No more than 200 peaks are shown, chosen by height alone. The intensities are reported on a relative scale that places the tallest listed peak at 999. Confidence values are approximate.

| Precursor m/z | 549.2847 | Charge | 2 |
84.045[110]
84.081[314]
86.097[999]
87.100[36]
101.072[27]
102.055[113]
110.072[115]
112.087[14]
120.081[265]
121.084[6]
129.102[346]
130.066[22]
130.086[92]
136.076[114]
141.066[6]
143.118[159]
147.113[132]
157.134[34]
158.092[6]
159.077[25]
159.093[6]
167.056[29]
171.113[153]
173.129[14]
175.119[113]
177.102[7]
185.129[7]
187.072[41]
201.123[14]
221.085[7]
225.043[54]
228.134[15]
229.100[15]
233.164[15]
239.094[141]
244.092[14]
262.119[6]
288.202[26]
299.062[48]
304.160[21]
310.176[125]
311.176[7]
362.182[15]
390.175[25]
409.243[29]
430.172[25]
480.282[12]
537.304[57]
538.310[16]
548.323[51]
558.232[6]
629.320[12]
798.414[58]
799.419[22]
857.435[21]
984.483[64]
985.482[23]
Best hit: LGEGGFGAVYK (0.99)
Modified residues: none; Theoretical neutral mass: 1096.5553 Da; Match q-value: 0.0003; Precursor neutral mass: 1096.555 Da
Assignments:
imm E-H2O	84.045
imm K-NH3	84.081
imm L/I	86.097
imm L/I isotope	87.100
imm E	102.055
imm F	120.081
imm F isotope	121.084
y_1-H2O	129.102
y_1-NH3	130.086
imm Y	136.076
a_2	143.118
y_1	147.113
internal-GE-CO	159.077
b_2	171.113
internal-GE	187.072
internal-GAV	228.134
internal-GEG	244.092
internal-GGF	262.119
y_2	310.176
y_3	409.243
y_4	480.282
y_5	537.304
y_5 isotope	538.310
y_8	798.414
y_8 isotope	799.419
y_10	984.483
y_10 isotope	985.482

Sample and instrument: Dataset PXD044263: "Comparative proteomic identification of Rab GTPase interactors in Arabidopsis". Sample origin: Arabidopsis thaliana. Experimental condition: strain: Col-0; material: roots; treatment: naphthyl acetic acid; dose: 5 µM; time: 3 days after treatment (17 days growth); medium: 0.3x Murashige and Skoog, 1% sucrose, liquid; extract: anti-GFP co-immunoprecipitation of crosslinked microsomes. Proteolysis was carried out with trypsin. The measurements were made on Q Exactive.